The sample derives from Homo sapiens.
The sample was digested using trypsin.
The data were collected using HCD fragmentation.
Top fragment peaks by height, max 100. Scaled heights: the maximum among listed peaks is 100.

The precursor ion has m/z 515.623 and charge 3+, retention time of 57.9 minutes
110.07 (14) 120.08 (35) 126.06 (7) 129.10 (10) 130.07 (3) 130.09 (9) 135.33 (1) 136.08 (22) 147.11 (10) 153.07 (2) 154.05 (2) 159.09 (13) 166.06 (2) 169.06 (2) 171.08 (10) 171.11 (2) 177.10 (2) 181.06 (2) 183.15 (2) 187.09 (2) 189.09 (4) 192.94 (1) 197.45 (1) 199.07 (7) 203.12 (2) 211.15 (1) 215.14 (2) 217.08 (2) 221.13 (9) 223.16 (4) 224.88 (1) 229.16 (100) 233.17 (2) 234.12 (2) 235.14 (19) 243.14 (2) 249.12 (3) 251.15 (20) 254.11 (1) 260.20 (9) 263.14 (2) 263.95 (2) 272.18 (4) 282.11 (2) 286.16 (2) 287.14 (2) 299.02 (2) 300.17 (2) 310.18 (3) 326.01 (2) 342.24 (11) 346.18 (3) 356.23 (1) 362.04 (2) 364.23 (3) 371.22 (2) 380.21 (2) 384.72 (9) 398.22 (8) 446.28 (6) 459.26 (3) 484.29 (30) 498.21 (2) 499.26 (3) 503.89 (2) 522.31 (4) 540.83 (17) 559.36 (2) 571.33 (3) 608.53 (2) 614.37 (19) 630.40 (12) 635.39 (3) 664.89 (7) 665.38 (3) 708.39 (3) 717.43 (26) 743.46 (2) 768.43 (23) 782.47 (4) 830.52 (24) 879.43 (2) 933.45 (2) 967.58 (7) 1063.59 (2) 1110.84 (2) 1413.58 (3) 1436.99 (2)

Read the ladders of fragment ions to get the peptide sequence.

For precursor m/z 515.623 and charge 3+: neutral mass 1543.847 Da.

Starting from water plus a proton (19.018), the y series reads from the C-terminus:
y1 147.11: +128.09 = K
y2 260.20: +113.09 = L/I
y3 446.28: +186.08 = W
y4 559.36: +113.08 = L/I
y5 630.40: +71.04 = A
y6 717.43: +87.03 = S
y7 830.52: +113.09 = L/I
y8 967.58: +137.06 = H
Step from the last y ion to MH+: 577.27 = a stretch of undetermined residues

What the steps support is {577.27}HLSALWLK; they leave the rest open. Leu and Ile weigh the same, so both are written L.

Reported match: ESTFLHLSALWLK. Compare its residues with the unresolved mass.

577.27 Da is ESTFL, whose residues add up to 577.275.
The whole peptide comes to 1543.840 Da, against 1543.847 measured.

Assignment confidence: 99%
Assigned peaks: 120.08 -> imm F; 484.29 -> y8++; 717.43 -> y6+; 830.52 -> y7+; 251.15 -> int(LH); 614.37 -> y10++; 540.83 -> y9++; 110.07 -> imm H; 159.09 -> imm W; 630.40 -> y5+; 129.10 -> y1-H2O+; 147.11 -> y1+; 130.09 -> y1-NH3+; 221.13 -> int(TF-CO); 260.20 -> y2+; 398.22 -> int(FLH); 664.89 -> y11++; 967.58 -> y8+; 199.07 -> b2-H2O+; 446.28 -> y3+; 223.16 -> int(LH-CO); 189.09 -> a2+; 272.18 -> int(LW-CO); 249.12 -> int(TF); 364.23 -> int(LHL); 300.17 -> int(LW); 217.08 -> b2+; 559.36 -> y4+